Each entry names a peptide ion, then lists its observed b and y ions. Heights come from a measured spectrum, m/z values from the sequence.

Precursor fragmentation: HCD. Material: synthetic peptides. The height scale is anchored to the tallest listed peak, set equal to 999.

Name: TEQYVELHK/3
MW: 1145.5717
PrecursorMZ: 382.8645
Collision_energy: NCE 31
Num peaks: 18
142.589 15 y2++
147.113 669 y1+
199.132 56 y3++
231.098 454 b2+
284.172 646 y2+
313.187 56 y5++
359.156 636 b3+
394.719 135 y6++
397.256 359 y3+
458.748 85 y7++
522.219 303 b4+
523.269 163 y8++
526.298 999 y4+
621.288 39 b5+
625.367 588 y5+
750.330 16 b6+
788.430 253 y6+
916.489 14 y7+

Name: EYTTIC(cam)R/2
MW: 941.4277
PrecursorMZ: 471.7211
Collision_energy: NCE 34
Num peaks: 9
175.119 762 y1+
275.144 22 y4++
293.113 83 b2+
335.150 762 y2+
394.161 12 b3+
448.234 819 y3+
549.281 846 y4+
650.329 999 y5+
813.392 70 y6+

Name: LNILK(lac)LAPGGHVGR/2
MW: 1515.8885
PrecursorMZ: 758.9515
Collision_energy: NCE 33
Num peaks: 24
175.119 52 y1+
228.134 586 b2+
232.140 54 y2+
331.209 32 y3+
340.185 16 y7++
341.218 392 b3+
375.704 11 y8++
454.302 79 b4+
468.268 20 y4+
525.289 21 y5+
532.304 16 y10++
582.311 37 y6+
588.846 18 y11++
645.388 7 y12++
654.419 118 b5+
679.363 999 y7+
750.401 681 y8+
767.503 36 b6+
838.540 16 b7+
863.485 699 y9+
1063.601 488 y10+
1176.685 274 y11+
1186.694 21 b11+
1289.769 50 y12+

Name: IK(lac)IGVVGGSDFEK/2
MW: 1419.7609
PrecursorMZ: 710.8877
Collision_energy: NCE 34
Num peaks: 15
147.113 125 y1+
276.155 61 y2+
314.207 999 b2+
423.224 125 y3+
427.292 107 b3+
484.313 72 b4+
538.251 89 y4+
625.283 68 y5+
682.304 113 y6+
739.326 559 y7+
838.394 549 y8+
937.463 99 y9+
994.484 831 y10+
1107.568 923 y11+
1307.684 46 y12+